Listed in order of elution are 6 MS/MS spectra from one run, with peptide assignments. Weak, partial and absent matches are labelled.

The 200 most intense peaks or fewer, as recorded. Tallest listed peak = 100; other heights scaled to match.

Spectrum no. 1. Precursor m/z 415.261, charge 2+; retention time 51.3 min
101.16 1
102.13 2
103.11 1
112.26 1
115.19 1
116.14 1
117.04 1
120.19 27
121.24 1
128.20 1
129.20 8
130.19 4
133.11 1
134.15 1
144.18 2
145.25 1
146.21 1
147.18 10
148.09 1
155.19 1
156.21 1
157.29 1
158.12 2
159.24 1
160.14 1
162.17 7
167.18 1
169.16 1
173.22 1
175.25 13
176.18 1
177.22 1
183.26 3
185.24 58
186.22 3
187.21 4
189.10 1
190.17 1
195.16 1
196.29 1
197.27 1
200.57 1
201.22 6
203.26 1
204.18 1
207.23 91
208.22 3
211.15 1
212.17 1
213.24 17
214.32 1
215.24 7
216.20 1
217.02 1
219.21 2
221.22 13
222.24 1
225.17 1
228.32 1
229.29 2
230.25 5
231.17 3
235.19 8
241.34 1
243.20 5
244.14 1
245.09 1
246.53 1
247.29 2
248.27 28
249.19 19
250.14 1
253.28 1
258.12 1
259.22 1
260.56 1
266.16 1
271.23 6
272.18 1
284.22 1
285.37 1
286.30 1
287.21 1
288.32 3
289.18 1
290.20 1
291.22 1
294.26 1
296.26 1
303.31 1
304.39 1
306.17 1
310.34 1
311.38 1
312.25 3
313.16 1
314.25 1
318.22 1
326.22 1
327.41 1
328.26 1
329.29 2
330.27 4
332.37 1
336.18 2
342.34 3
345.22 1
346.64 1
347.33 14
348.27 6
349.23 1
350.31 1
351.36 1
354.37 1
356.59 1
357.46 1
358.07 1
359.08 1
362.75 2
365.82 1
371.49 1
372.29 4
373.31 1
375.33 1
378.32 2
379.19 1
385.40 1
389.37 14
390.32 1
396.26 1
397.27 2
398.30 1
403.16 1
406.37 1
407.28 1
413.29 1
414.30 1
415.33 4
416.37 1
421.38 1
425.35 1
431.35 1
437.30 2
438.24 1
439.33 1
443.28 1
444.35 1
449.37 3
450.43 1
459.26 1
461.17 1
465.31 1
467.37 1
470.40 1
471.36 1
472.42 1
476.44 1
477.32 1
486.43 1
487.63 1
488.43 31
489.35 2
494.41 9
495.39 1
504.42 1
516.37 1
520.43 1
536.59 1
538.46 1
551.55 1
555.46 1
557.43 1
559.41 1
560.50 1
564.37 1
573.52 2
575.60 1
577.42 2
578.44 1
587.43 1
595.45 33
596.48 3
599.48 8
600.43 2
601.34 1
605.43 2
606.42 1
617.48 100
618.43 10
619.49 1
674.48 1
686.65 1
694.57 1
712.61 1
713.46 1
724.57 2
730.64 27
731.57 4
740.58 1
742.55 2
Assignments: 175.25 y1, 288.32 y2, 389.37 y3, 488.43 y4, 617.48 y5, 730.64 y6, 213.24 b2, 342.34 b3, 158.12 y1-NH3, 271.23 y2-NH3, 372.29 y3-NH3, 599.48 y5-H2O, 185.24 a2, 373.31 y3-NH3 M+1, 390.32 y3 M+1, 489.35 y4 M+1, 618.43 y5 M+1, 731.57 y6 M+1
Proposed peptides:
- VLEVTLR [0.95]
Modifications: none
Observed mass: 828.507 Da
Order taken from the database: none

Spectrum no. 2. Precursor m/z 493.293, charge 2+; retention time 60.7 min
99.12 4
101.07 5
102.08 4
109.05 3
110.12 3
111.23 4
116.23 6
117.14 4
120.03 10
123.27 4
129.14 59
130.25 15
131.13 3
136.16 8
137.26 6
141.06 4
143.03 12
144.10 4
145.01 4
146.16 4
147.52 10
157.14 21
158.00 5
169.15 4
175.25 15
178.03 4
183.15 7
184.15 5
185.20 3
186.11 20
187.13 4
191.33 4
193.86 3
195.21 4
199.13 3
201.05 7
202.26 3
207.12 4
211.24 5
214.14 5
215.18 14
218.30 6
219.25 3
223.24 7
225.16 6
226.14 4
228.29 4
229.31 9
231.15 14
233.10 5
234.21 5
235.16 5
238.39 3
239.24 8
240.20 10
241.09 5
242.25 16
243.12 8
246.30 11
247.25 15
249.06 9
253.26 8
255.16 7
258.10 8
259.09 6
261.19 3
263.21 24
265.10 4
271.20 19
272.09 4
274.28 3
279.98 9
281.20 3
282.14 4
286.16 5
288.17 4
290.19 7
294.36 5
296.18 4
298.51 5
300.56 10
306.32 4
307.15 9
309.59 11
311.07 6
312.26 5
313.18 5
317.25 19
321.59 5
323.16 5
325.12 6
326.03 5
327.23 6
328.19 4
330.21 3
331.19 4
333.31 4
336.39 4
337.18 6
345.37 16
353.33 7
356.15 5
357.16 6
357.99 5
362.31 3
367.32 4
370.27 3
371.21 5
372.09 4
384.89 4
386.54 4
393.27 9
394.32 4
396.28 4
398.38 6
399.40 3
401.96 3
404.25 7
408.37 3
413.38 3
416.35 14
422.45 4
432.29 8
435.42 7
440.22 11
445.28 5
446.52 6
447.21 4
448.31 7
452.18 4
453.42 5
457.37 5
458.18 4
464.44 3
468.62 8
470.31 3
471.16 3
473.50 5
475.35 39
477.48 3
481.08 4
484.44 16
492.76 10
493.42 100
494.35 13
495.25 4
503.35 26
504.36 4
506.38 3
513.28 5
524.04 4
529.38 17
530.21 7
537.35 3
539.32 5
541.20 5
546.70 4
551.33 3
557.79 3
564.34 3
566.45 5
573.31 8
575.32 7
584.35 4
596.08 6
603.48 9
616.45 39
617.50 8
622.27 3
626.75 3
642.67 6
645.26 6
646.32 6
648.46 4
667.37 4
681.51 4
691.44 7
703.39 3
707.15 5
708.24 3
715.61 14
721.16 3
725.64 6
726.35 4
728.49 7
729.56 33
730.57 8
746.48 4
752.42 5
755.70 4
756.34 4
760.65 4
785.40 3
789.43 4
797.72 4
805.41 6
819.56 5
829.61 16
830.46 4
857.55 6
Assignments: 175.25 y1, 345.37 y3, 416.35 y4, 529.38 y5, 729.56 y7, 857.55 y8, 457.37 b4, 157.14 y1-H2O, 239.24 b2-H2O, 240.20 b2-NH3, 327.23 b3-NH3, 101.07 a1, 484.44 precursor-H2O²⁺, 530.21 y5 M+1, 730.57 y7 M+1
Proposed peptides:
- QQSLLAGLR [0.95]
Modifications: none
Observed mass: 984.571 Da
Order taken from the database: S3-L4, G7-L8

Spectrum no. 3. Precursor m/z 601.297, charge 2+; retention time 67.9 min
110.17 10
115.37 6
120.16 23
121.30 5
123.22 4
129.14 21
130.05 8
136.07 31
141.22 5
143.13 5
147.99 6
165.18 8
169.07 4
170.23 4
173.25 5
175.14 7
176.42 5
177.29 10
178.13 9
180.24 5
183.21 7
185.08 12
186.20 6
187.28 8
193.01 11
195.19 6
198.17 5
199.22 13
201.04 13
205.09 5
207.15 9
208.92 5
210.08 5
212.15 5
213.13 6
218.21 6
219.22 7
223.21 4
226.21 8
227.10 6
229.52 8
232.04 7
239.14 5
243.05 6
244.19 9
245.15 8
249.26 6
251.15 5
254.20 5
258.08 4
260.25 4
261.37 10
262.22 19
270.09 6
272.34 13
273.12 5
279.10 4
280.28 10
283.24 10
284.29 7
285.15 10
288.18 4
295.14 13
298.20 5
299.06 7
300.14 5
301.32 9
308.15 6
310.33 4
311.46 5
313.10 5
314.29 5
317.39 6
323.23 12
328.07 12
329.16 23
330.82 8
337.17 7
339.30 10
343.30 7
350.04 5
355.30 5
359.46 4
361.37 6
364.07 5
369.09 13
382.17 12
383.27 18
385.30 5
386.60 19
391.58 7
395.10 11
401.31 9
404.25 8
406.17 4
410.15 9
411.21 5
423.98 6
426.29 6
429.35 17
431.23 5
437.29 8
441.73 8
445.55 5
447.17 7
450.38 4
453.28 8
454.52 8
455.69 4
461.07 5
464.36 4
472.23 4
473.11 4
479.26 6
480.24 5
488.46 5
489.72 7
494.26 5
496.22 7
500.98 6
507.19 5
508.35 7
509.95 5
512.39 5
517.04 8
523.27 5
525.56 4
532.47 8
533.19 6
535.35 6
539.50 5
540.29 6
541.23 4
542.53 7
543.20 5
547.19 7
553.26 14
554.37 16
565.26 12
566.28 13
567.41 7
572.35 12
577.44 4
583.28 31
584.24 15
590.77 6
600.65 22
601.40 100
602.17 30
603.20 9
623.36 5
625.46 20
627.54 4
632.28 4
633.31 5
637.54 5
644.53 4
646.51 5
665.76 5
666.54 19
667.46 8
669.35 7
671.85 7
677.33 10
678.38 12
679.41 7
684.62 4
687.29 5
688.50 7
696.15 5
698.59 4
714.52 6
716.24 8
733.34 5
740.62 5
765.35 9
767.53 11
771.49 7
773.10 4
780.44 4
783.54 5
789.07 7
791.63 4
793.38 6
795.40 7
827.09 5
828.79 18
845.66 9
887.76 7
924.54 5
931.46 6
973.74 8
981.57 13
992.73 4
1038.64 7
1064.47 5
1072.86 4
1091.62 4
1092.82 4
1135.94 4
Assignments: no assignments
Proposed peptides: unidentified
Observed mass: 1200.579 Da

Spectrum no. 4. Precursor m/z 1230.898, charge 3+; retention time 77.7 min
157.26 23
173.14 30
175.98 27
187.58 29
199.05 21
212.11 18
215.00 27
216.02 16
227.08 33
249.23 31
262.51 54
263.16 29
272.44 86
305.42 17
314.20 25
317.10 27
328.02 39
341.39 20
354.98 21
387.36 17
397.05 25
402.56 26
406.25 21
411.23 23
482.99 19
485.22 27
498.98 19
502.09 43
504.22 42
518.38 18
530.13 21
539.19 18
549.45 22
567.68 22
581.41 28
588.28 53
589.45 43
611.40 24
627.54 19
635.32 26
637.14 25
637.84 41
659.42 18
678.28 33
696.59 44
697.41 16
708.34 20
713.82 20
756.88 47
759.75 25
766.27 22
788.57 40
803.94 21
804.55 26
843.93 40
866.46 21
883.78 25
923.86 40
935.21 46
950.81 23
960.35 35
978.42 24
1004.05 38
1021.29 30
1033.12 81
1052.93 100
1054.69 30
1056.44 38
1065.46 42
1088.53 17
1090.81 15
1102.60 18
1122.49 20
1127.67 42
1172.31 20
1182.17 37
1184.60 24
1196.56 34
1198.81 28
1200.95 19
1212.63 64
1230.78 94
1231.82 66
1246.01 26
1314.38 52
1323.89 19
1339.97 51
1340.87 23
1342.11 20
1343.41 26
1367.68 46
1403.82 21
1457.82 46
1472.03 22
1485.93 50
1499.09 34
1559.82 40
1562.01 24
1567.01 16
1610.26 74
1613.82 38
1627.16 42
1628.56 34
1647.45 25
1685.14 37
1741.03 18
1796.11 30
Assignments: no assignments
Proposed peptides: not identified
Observed mass: 3689.672 Da

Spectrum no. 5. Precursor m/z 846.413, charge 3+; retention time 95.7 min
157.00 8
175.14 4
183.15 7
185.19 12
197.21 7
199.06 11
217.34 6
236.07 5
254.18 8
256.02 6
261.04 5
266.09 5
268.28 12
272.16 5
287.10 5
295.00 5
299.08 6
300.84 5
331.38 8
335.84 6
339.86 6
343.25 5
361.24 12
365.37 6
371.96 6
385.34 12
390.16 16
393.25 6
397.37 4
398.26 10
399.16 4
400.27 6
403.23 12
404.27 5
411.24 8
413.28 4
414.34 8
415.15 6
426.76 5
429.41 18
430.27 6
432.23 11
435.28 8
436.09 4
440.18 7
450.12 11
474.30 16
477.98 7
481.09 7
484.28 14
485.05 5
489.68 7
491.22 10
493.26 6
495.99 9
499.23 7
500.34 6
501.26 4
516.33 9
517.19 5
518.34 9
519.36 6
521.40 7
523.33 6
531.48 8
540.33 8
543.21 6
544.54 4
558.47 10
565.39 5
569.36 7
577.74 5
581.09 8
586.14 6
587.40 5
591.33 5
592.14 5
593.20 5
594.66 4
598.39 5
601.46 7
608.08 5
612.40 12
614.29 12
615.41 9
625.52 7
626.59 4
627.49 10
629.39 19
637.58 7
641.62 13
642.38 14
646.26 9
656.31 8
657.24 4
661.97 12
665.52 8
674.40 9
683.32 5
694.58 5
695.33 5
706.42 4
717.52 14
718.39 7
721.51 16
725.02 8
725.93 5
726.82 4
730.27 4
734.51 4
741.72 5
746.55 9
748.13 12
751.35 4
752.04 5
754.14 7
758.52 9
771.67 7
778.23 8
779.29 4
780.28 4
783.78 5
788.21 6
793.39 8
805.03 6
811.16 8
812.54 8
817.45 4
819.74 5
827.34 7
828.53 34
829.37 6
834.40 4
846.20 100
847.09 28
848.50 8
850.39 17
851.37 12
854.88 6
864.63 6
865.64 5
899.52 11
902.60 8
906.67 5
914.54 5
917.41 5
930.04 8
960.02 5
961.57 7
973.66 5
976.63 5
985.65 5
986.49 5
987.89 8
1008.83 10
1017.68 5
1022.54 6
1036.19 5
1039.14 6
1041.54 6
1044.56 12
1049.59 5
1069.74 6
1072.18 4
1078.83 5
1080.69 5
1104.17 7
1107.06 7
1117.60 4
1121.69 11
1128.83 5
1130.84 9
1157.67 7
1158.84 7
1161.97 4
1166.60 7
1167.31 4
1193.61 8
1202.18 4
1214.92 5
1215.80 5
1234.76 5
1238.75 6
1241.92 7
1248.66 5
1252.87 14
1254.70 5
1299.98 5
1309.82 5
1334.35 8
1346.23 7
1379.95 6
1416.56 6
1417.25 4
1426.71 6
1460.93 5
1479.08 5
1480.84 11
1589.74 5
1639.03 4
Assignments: no assignments
Proposed peptides: no reliable match
Observed mass: 2536.217 Da

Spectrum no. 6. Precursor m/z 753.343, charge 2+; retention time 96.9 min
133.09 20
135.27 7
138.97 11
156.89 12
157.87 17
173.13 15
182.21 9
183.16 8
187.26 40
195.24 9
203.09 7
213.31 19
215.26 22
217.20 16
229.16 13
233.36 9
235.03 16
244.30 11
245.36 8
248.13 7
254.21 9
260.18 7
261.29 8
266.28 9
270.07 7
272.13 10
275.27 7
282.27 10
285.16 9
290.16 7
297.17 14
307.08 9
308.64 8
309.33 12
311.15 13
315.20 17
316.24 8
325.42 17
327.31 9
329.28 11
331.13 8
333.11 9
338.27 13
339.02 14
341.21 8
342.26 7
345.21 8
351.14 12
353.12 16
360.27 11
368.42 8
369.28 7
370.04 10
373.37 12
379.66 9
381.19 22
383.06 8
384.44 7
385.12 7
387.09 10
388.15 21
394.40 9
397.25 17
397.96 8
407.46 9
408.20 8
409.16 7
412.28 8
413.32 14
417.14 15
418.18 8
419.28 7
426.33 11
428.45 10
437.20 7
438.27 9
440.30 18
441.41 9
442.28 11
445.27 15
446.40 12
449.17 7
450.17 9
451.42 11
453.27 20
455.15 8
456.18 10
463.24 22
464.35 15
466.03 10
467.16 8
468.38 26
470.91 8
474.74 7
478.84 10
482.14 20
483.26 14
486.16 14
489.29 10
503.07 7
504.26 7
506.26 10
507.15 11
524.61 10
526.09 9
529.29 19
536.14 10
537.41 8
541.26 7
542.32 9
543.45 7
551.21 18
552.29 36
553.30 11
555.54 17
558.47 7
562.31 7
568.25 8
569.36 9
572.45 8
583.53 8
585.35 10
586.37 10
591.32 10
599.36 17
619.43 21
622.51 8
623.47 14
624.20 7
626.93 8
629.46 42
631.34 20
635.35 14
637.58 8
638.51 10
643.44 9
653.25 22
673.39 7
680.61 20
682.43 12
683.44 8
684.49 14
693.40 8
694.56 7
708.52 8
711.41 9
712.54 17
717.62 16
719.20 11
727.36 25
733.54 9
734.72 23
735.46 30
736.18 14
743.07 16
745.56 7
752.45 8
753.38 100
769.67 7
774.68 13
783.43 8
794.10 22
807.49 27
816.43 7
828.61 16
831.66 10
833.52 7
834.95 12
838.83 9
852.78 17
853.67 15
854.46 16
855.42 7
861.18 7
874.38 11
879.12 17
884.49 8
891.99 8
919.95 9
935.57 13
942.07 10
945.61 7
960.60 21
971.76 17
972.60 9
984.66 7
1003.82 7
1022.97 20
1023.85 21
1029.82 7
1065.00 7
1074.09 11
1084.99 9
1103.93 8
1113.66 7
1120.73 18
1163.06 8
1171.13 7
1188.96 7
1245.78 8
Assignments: no assignments
Proposed peptides: unassigned
Observed mass: 1504.671 Da

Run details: Cleaved with trypsin. Fragmented using HCD. Low-resolution MS/MS; allow 0.5 m/z on fragment masses.